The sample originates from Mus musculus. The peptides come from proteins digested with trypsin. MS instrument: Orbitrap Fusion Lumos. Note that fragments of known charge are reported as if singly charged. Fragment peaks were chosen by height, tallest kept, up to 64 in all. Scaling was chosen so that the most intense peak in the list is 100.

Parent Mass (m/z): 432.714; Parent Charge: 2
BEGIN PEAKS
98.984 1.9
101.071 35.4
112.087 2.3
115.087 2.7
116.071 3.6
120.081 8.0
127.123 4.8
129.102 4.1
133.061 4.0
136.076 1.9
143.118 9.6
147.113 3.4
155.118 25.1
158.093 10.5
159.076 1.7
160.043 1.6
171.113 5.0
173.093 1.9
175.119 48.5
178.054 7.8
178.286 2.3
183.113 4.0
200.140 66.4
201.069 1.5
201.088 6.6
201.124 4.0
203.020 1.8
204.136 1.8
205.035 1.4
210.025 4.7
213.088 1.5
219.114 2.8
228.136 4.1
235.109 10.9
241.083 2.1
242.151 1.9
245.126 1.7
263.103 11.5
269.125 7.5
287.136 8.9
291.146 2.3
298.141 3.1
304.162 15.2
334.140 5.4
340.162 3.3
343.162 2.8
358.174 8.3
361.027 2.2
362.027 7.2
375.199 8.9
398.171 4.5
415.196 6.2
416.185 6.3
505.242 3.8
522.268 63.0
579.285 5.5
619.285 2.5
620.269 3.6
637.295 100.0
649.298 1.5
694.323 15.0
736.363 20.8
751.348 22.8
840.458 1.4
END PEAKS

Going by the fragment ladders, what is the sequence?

Precursor at m/z 432.714 and 2+, hence neutral mass 863.413 Da.

Start at 19.018 (water plus a proton) and follow the y series from the C-terminus:
y1 175.119: +156.101 = R
y2 304.162: +129.043 = E
y3 375.199: +71.037 = A
y4 522.268: +147.069 = F
y5 637.295: +115.027 = D
y6 736.363: +99.068 = V
The gap from the last y ion to the whole peptide (MH+) is 128.06, which corresponds to A with the terminal +57.02

b series read N-terminus first; origin at a proton (1.007):
b2 228.136: +227.129 = a gap (could be A + R, or L/I + N, or Q + V, in either order)
b3 343.162: +115.026 = D

The peptide in the match is [Carbamidomethyl]-AVDFAER, at 863.414 Da by calculation.

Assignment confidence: probable
Identified fragments: 175.119 [y1 +R]; 304.162 [y2 +E]; 375.199 [y3 +A]; 522.268 [y4 +F]; 637.295 [y5 +D]; 736.363 [y6 +V]; 228.136 [b2 +[Carbamidomethyl]-AV]; 343.162 [b3 +D]; 158.093 [y1-NH3]; 287.136 [y2-NH3]; 358.174 [y3-NH3]; 505.242 [y4-NH3]; 619.285 [y5-H2O]; 620.269 [y5-NH3]; 101.071 [a1]; 200.140 [a2]; 173.093 [int AE-CO]; 201.088 [int AE]; 219.114 [int FA]; 235.109 [int DF-CO]; 263.103 [int DF]; 334.140 [int DFA]; 112.087 [Imm-R-NH3]; 120.081 [Imm-F]